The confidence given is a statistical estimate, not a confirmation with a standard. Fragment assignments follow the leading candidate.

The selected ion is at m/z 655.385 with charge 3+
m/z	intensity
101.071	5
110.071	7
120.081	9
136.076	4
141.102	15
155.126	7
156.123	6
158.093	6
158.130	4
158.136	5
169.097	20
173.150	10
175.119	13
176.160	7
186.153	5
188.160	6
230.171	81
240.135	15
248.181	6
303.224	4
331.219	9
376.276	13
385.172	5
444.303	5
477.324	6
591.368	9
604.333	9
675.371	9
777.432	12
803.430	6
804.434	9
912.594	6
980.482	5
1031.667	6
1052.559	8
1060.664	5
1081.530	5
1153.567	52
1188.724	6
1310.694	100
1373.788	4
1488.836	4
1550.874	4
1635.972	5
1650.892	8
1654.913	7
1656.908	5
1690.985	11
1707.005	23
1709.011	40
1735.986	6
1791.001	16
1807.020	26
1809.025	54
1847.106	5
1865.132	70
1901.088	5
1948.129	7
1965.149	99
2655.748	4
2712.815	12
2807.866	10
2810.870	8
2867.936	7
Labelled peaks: 376.276 -> y1 +K[+229.1629], 477.324 -> y2 +T, 591.368 -> y3 +N, 777.432 -> y5 +GE, 1052.559 -> y7 +FQ, 912.594 -> b3 +[+229.1629]-PK[+100.0160]K[+229.1629], 1373.788 -> b7, 101.071 -> imm. Q, 120.081 -> imm. F, 230.171 -> intact tag
Top hit: [+229.1629]-PK[+100.0160]K[+229.1629]FQGENTK[+229.1629] 35%
Precursor neutral mass: 1963.133 Da

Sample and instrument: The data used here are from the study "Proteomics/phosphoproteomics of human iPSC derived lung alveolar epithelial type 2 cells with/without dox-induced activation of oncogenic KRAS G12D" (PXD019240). Sample origin: Homo sapiens. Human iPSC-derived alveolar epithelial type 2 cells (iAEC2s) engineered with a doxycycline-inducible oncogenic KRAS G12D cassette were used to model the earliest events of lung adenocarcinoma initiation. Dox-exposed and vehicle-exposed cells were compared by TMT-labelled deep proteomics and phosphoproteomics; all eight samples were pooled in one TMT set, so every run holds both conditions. Sample details: strain: iPSC line with NKX2-1 GFP and SFTPC tdTomato reporters; material: iPSC-derived alveolar epithelial type 2 cells; genotype: doxycycline-inducible KRAS G12D in AAVS1; extract: whole proteome; tmt mix: doxycycline vs vehicle. The proteins had been digested by trypsin. The mass spectrometer was Q Exactive HF-X. These are deconvoluted peaks, so an ion of higher charge, the precursor included, can appear at its 1+ m/z.